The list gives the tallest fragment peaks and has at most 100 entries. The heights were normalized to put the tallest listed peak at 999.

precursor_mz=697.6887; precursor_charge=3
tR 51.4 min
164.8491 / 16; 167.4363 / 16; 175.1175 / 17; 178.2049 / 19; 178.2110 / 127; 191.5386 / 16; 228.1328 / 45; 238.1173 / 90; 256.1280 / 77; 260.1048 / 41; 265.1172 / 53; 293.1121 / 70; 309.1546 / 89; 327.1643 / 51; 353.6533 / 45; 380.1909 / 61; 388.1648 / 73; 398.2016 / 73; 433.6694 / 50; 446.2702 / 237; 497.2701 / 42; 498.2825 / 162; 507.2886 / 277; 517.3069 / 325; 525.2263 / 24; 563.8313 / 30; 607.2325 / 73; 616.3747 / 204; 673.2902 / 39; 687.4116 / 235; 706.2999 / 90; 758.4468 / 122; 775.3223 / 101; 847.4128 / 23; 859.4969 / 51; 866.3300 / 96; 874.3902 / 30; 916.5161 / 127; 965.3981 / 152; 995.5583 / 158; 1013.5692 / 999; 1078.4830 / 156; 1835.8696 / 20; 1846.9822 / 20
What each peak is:
ion	m/z
y1+ +R	175.1175
y4+ +GIT	446.2702
y5+ +A	517.3069
y6+ +V	616.3747
y7+ +A	687.4116
y8+ +A	758.4468
y9+ +T	859.4969
y10+ +G	916.5161
y11+ +P	1013.5692
y11++	507.2886
y12++ +I	563.8313
b2+ +YE	293.1121
b5+ +ADQ	607.2325
b6+ +V	706.2999
b7+ +C[Carbamidomethyl]	866.3300
b8+ +V	965.3981
b9+ +I	1078.4830
y11-H2O+	995.5583
y11-H2O++	498.2825
a2+	265.1172
internal-QV	228.1328
internal-PGT-H2O	238.1173
internal-PGT	256.1280
internal-VC[Carbamidomethyl]	260.1048
internal-PGTA	327.1643
internal-QVC[Carbamidomethyl]	388.1648
internal-PGTAA	398.2016
internal-PGTAAV	497.2701
Top hit: YEADQVC[Carbamidomethyl]VIPGTAAVAGITR [secure, 99%]
Monoisotopic mass: 2090.0466 Da | Precursor error: -1.1 ppm | Explained intensity: 86% | Bonds covered: 14 of 19 | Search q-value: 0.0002 | Source protein: Fatty acid synthase (MSMEI_4637, I7GCU8) | Protein positions: 884-903 | Precursor neutral mass: 2090.044 Da | Stretches of unproven order: Y1-E2, A3-Q5, G17-T19

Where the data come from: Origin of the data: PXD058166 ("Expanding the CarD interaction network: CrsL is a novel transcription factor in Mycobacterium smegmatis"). The biological source of the sample is Mycolicibacterium smegmatis. Conditions of this sample: material: cells; genotype: CarD-FLAG; treatment: anhydrotetracycline induction; dose: 1 ng/mL anhydrotetracycline; time: exponential phase (6 h); medium: Middlebrook 7H9 with 0.2% glycerol and 0.05% Tween 80; extract: anti-FLAG immunoprecipitation eluate. Proteins were subjected to digestion with trypsin. The instrument in this experiment was Orbitrap Fusion Lumos; ions were fragmented by HCD.